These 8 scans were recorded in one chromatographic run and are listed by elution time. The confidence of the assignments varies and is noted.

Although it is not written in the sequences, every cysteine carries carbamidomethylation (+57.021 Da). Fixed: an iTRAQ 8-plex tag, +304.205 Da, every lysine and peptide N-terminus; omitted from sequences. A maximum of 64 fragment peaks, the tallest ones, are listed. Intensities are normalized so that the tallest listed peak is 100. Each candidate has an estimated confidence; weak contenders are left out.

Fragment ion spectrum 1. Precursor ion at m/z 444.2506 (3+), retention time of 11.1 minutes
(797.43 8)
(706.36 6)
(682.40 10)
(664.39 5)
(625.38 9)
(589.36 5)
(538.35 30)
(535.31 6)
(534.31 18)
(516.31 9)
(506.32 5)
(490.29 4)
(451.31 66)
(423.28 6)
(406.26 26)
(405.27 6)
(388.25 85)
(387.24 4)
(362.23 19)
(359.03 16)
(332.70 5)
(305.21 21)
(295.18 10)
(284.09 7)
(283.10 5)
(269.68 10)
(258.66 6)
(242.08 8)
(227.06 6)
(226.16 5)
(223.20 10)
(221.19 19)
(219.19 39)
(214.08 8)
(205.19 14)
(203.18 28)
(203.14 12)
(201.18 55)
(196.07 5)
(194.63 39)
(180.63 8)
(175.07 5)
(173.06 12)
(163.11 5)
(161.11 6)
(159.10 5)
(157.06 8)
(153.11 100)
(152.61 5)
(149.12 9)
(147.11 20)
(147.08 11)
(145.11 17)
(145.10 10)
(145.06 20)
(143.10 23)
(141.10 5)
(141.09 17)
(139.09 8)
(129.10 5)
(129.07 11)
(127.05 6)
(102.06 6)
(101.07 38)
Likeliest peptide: TQN[Deamidated]GSSK
Confidence in the match: high
Formula: C41[13C]14H95N15[15N]2O20
Precursor mass error: -3.7 ppm
Cleavages seen: 6 of 6
Interpreted peaks: imm. Q (101.07); y1++ (226.16); y2++ (269.68); whole tag (305.21); y4-H2O++ (332.70); b1 (406.26); y1 (451.31); a2 (506.32); b2-H2O (516.31); b2 (534.31); y2 (538.35); y3 (625.38); y4-H2O (664.39); y4 (682.40); b4 (706.36); y5 (797.43)

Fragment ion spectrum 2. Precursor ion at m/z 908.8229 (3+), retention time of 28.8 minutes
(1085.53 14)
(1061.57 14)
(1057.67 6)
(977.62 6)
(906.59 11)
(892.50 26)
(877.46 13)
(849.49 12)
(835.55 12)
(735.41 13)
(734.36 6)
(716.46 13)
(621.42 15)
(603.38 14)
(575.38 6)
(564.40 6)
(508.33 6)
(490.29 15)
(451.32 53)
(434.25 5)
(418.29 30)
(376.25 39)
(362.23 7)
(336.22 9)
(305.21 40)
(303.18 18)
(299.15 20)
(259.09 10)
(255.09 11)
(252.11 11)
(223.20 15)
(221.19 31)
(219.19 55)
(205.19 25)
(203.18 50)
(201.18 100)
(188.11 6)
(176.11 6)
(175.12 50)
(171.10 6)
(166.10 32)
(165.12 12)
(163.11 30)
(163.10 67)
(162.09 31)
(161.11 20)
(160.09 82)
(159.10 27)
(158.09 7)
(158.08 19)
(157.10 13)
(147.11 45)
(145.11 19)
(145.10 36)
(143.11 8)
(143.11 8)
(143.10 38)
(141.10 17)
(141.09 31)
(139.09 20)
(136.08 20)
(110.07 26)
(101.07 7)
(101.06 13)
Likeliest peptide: AGGIITEDTAM[Oxidation]NN[Deamidated]HAATIGLK via the M+1 peak
Confidence in the match: low
Could also be: AGGIITEDTAM[Oxidation]N[Deamidated]NHAATIGLK via the M+1 peak (low)
Interpreted peaks (top candidate): imm. H (110.07); b1 (376.25); y1 (451.32); b3 (490.29); y2 (564.40); b4 (603.38); y3 (621.42); b5 (716.46); y5 (835.55); y6 (906.59); y7 (977.62); b8 (1061.57)

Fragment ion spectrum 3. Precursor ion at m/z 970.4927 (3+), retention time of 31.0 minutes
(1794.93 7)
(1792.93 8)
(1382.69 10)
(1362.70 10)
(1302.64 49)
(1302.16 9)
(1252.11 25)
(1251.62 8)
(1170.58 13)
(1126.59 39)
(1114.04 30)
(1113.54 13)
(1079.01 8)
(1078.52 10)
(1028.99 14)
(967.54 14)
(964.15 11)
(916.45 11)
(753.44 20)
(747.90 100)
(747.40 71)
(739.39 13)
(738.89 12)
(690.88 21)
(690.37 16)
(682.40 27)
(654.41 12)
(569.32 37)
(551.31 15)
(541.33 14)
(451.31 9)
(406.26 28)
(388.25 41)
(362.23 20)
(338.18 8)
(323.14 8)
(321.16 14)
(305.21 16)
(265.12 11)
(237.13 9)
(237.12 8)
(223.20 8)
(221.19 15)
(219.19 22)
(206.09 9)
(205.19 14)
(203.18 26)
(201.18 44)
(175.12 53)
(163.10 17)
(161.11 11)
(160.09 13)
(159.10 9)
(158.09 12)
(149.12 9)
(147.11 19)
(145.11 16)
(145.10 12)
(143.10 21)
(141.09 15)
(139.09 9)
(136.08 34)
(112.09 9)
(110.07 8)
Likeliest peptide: TYIAVDGGMSDNPRPITYQSVYR via the M+2 peak
Confidence in the match: fairly high
Formula: C121[13C]7H199N34[15N]O40S
Cleavages seen: 11 of 22
Interpreted peaks: imm. R-NH3 (112.09); imm. Y (136.08); y1-NH3 (158.09); y1 (175.12); y2-NH3 (321.16); y2 (338.18); b1 (406.26); a2 (541.33); b2-H2O (551.31); b2 (569.32); a3 (654.41); b3 (682.40); y11++ (690.37); y11++ M+1 (690.88); y12-NH3++ (738.89); y12-NH3++ M+1 (739.39); y12++ (747.40); y12++ M+1 (747.90); b4 (753.44); y7 (916.45); parent-NH3+++ (964.15); b6 (967.54); y20++ (1113.54); y20++ M+1 (1114.04); y9 (1126.59); y22++ (1251.62); y22++ M+1 (1252.11); y11-NH3 (1362.70)

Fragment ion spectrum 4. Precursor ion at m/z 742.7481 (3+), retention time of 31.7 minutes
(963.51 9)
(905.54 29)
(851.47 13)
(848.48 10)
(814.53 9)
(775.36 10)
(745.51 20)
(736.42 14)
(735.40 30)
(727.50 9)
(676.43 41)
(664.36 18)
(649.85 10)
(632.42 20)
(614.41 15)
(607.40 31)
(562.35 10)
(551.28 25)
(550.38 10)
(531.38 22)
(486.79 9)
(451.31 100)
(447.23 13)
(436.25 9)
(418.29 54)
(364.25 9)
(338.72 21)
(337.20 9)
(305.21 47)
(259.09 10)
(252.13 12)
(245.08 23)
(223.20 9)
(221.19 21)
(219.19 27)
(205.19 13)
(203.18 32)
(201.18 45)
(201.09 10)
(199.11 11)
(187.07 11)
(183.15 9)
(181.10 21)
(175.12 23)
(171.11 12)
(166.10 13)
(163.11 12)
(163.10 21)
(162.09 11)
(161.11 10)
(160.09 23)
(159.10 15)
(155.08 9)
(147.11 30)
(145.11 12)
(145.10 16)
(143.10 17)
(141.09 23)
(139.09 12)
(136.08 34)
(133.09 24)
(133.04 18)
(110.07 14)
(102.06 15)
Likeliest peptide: IITLCPTAEADEGVK via the M+1 peak
Confidence in the match: high
Formula: C83[13C]14H165N23[15N]2O31S
Cleavages seen: 9 of 14
Interpreted peaks: imm. E (102.06); imm. C(cam) (133.04); b1 (418.29); y1 (451.31); b2 (531.38); y2 (550.38); y3 (607.40); b3-H2O (614.41); b3 (632.42); b4-H2O (727.50); b4 (745.51); y5 (851.47); b5 (905.54)

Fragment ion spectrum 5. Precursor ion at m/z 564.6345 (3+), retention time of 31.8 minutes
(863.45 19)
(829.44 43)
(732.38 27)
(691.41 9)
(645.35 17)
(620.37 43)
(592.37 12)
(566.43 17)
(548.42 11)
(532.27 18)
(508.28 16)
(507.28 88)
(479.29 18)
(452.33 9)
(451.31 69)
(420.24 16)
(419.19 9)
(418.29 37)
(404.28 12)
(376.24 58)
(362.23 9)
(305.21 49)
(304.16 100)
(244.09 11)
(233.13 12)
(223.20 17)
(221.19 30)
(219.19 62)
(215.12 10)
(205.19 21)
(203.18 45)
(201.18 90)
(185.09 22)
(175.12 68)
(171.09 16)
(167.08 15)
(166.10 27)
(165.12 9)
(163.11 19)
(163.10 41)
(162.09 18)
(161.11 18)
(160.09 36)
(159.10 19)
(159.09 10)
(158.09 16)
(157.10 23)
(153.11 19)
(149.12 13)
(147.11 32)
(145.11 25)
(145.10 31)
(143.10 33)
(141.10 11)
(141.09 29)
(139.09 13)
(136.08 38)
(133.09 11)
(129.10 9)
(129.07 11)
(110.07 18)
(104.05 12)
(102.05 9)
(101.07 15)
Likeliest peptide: AMLAGDPSILDER
Confidence in the match: high
Formula: C65[13C]7H122N19[15N]O24S
Precursor mass error: -3.0 ppm
Cleavages seen: 11 of 12
Peptide ends: one end was not made by the enzyme
Interpreted peaks: imm. E (102.05); imm. M (104.05); y1-NH3 (158.09); y1 (175.12); int(AGD) (244.09); y2 (304.16); whole tag (305.21); b1 (376.24); y3 (419.19); a2 (479.29); b2 (507.28); y4 (532.27); a3 (592.37); b3 (620.37); y5 (645.35); b4 (691.41); y6 (732.38); y7 (829.44); b6 (863.45)

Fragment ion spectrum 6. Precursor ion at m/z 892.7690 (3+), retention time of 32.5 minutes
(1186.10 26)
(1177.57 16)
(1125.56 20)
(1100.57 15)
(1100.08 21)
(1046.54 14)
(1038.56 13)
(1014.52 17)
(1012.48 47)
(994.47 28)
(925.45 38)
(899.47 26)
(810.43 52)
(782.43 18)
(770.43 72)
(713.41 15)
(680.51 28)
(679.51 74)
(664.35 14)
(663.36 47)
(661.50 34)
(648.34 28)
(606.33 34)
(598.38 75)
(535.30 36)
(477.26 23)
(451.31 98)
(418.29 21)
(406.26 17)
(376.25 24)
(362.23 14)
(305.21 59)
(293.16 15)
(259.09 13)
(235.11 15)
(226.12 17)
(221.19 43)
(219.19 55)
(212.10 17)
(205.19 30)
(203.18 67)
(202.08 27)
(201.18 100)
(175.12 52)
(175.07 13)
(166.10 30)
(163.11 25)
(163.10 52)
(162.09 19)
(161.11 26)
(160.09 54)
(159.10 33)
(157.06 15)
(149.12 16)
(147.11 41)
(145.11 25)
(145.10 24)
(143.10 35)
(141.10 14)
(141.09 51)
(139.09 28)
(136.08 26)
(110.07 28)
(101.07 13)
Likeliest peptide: TEAGFN[Deamidated]SINSSTDFEGDFK via the M+1 peak
Confidence in the match: fairly high
Formula: C103[13C]14H175N27[15N]2O42
Cleavages seen: 14 of 18
Interpreted peaks: whole tag (305.21); b1 (406.26); y1 (451.31); b2 (535.30); y2 (598.38); b3 (606.33); b4 (663.36); y3 (713.41); y4 (770.43); a5 (782.43); b5 (810.43); y5 (899.47); b6 (925.45); b7-H2O (994.47); b7 (1012.48); y6 (1046.54); b8 (1125.56)

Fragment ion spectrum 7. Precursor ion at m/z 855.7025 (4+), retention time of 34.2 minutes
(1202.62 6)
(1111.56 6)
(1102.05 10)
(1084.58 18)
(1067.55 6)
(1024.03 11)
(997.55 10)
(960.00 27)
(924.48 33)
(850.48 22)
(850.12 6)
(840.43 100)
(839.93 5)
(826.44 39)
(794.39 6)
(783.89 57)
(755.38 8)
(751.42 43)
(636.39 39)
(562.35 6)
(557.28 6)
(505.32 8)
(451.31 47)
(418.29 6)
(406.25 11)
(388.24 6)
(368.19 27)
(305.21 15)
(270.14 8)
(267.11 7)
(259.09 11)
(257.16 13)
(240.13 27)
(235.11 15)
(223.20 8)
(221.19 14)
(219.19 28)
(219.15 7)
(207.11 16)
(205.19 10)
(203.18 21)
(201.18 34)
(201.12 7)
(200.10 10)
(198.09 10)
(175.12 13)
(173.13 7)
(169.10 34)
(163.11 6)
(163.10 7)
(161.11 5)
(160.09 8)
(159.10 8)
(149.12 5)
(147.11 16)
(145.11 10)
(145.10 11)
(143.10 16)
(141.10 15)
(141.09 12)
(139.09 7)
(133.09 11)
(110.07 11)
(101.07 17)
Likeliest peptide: TVCEYRPGLEGIPAAQ[Deamidated]SSISFVDGQK via the M+1 peak
Confidence in the match: fairly high
Formula: C136[13C]14H240N38[15N]2O48S
Cleavages seen: 15 of 25
Interpreted peaks: imm. Q (101.07); int(PA-CO) (141.10); int(PA) (169.10); int(SI-CO) (173.13); int(SI) (201.12); int(SF-CO) (207.11); int(SF) (235.11); int(PAA) (240.13); whole tag (305.21); b1 (406.25); y1 (451.31); b2 (505.32); b6++ (557.28); y2-NH3 (562.35); y3 (636.39); y4 (751.42); b10++ (755.38); b11++ (783.89); b4 (794.39); b12++ (840.43); y5 (850.48); b14++ (924.48); b15++ (960.00); y6 (997.55); y7 (1084.58)

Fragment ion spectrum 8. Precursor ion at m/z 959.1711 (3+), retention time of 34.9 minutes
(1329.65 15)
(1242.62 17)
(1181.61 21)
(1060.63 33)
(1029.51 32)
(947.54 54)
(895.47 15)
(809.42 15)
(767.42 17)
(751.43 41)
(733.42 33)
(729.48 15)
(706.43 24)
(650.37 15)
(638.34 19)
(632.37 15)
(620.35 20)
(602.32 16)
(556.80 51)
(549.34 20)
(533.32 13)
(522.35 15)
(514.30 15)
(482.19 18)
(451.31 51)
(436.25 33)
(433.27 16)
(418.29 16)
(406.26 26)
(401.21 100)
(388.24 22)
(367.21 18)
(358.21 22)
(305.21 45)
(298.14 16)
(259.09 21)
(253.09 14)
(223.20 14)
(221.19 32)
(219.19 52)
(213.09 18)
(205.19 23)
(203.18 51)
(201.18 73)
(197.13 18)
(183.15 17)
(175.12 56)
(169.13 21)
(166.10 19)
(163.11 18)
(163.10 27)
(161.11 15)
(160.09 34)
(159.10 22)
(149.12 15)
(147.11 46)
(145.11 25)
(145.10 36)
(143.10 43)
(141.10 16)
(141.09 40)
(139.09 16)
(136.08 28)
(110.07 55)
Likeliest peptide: MLTTPVLIGGEESGGVGYGTHIPER via the M+1 peak
Confidence in the match: high
Formula: C119[13C]7H204N33[15N]O40S
Cleavages seen: 13 of 24
Interpreted peaks: imm. H (110.07); imm. Y (136.08); y1 (175.12); y3 (401.21); b1 (436.25); y4 (514.30); b2 (549.34); b3-H2O (632.37); b3 (650.37); b4-H2O (733.42); b4 (751.43); y7 (809.42); b6 (947.54); y9 (1029.51); b7 (1060.63); y12 (1242.62); y13 (1329.65)

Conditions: The biological source of the sample is Microcystis aeruginosa. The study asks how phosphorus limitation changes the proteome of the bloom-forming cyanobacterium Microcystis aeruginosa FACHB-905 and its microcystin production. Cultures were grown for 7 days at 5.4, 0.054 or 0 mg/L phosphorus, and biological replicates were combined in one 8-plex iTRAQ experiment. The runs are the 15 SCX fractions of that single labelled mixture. Recorded for this sample: strain: FACHB-905; material: cells; medium: BG-11 with varied phosphorus; time: 7 days; mixed conditions: phosphorus 5.4 mg/L (2 replicates), 0.054 mg/L (3 replicates), 0 mg/L (3 replicates); fraction: SCX fraction 9. Enzyme used for proteolysis: trypsin. Tandem mass spectra were obtained on Q Exactive HF by means of HCD fragmentation.